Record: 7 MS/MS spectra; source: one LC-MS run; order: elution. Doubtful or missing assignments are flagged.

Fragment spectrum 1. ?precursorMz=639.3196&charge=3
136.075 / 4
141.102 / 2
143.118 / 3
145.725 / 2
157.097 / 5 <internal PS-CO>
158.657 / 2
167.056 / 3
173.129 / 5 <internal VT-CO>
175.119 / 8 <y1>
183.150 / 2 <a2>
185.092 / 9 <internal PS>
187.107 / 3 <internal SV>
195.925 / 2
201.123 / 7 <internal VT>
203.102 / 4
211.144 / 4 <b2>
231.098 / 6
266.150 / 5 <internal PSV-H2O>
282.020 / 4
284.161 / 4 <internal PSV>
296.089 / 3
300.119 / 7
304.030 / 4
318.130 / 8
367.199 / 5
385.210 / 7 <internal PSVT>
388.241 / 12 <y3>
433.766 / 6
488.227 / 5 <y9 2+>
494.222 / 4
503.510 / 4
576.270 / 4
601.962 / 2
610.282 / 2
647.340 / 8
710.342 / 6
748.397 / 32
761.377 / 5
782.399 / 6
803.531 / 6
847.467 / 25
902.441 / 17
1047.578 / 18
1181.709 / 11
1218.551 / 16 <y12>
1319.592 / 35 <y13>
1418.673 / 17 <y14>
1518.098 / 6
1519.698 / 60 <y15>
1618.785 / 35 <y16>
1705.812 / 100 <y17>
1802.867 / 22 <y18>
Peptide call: IPSVTVTGGEAQEGSN[Deamidated]GRR
Confidence: 98%
Mods: deamidation on N16
Calculated mass: 1914.9395 Da
Protein match: Rab family GTPase (VPS21, Q59X89)
Organism: Candida albicans

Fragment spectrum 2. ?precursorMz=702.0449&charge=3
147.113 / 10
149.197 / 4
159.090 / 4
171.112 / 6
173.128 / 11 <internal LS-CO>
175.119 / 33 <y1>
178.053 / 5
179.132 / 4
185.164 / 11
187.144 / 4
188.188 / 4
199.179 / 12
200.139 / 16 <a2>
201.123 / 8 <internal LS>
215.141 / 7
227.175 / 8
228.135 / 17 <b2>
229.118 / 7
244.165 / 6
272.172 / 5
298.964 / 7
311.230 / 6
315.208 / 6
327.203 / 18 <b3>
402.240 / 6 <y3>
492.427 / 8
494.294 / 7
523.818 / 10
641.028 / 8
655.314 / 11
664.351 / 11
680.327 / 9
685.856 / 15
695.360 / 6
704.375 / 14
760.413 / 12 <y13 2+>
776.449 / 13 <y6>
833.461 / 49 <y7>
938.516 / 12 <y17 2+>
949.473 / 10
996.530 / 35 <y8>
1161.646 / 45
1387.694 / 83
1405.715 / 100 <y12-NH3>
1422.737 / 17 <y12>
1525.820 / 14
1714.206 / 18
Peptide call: NLVLSGPPESLYGFNLNLR via the M+1 peak
Confidence: 99%
Mods: none
Calculated mass: 2102.1160 Da

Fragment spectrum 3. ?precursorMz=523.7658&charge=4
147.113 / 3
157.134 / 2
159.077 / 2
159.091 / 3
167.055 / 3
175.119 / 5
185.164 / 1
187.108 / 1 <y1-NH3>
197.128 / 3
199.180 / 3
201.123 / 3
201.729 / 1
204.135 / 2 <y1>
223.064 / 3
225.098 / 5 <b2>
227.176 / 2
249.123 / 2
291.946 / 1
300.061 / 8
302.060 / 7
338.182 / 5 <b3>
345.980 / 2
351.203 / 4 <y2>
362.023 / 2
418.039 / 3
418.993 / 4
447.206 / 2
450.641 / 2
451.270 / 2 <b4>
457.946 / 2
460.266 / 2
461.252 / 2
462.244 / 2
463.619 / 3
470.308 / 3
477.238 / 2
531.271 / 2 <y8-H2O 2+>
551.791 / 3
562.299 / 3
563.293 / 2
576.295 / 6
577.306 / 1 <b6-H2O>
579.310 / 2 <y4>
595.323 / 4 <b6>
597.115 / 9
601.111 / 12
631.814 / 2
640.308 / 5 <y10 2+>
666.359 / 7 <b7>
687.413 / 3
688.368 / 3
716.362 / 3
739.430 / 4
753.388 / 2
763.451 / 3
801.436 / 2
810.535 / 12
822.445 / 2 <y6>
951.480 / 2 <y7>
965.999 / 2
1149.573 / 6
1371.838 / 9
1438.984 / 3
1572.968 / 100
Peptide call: SHILSGAFEAQEKDVEFK[Carbamidomethyl]
Confidence: 35%

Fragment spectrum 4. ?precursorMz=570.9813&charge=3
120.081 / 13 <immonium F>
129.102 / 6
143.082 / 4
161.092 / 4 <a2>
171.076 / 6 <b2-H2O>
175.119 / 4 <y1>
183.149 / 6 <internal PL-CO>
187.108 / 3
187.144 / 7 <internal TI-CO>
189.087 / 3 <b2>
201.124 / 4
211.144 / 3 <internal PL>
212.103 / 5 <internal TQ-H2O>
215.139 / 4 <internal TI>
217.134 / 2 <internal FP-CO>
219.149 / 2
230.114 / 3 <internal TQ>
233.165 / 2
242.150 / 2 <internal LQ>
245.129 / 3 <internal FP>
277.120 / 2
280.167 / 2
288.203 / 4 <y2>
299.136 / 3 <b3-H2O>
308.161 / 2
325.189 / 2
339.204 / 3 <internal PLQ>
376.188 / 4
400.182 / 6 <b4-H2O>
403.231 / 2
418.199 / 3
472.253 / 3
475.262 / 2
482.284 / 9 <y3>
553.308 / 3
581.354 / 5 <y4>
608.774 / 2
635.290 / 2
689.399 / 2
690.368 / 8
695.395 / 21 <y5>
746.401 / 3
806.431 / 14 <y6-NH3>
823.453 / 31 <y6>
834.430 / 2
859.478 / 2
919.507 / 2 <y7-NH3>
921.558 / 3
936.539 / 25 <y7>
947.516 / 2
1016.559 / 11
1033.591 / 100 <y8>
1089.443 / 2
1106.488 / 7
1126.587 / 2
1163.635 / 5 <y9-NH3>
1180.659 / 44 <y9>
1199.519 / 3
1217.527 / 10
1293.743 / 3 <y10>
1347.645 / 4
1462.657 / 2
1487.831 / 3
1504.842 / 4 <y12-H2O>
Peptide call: STQTIFPLQNVH[Carbamidomethyl]IR
Confidence: 90%
Mods: carbamidomethylation on H12
Calculated mass: 1709.9213 Da
Protein match: Small ribosomal subunit protein eS1 (RPS1, P40910)
Organism: Candida albicans

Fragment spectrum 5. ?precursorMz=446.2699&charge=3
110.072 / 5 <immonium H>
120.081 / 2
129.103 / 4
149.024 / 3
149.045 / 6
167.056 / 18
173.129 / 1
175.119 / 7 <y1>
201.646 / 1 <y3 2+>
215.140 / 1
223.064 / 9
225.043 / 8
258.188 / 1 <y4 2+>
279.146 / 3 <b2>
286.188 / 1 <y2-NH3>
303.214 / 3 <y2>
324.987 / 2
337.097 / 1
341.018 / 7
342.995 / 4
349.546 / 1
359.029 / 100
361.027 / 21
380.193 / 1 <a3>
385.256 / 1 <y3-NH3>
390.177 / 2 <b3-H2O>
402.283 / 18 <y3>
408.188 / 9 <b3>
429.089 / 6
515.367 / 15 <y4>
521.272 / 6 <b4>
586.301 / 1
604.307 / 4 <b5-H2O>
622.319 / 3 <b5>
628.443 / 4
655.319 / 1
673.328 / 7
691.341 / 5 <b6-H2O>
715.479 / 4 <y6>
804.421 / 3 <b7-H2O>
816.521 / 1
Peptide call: [Formyl]-IHELTSLIVKR
Confidence: 90%
Mods: formylation on the N-terminus
Calculated mass: 1335.7874 Da
Protein match: Small ribosomal subunit protein uS3 (RPS3, A0A1D8PSV5)
Organism: Candida albicans

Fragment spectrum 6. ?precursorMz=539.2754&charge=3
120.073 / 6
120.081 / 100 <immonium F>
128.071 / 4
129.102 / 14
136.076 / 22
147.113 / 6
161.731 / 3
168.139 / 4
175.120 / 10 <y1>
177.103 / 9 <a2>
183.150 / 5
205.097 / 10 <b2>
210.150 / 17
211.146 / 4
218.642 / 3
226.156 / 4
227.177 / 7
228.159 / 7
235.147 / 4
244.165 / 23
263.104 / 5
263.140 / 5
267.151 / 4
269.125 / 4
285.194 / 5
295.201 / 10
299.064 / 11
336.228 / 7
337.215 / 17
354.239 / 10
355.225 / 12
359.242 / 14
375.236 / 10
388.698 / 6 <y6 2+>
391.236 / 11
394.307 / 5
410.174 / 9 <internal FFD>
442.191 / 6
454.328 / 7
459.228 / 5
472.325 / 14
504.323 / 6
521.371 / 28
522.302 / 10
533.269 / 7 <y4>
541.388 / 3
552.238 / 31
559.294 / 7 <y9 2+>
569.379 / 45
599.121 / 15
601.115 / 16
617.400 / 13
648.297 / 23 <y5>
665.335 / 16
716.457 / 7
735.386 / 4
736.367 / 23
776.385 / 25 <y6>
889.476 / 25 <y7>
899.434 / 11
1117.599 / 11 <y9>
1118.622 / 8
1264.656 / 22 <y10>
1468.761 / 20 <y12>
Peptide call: FGFFDILKDD[Carbamidomethyl]SVR
Confidence: 70%

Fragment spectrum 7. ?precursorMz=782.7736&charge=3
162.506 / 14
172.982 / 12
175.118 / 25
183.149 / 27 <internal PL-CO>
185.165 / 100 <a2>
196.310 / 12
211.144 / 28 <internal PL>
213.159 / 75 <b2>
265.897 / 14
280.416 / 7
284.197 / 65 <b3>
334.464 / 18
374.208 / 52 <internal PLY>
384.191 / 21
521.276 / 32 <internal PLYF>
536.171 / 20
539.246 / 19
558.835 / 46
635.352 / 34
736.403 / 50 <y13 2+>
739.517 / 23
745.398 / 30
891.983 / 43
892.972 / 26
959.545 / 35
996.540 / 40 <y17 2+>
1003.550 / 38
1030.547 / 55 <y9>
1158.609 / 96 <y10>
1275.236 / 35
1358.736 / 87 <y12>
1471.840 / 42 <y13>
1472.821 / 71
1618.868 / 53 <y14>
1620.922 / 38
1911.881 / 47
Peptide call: LVAAPLYFITVQALD[Carbamidomethyl]KNEGVK
Confidence: 15%
Alternatives: LVAAPLYFITVQALDKNE[Carbamidomethyl]GVK (15%); LVAAPLYFITVQALDK[Carbamidomethyl]NEGVK (10%)

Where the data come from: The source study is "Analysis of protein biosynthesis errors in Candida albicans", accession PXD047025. The sample analysed here came from Candida albicans. Conditions of this sample: strain: T0; genotype: wild type; material: cells; medium: YPD; time: exponential phase (OD 1.0-1.5). Peptides were generated by digestion with trypsin. Data were collected on Q Exactive.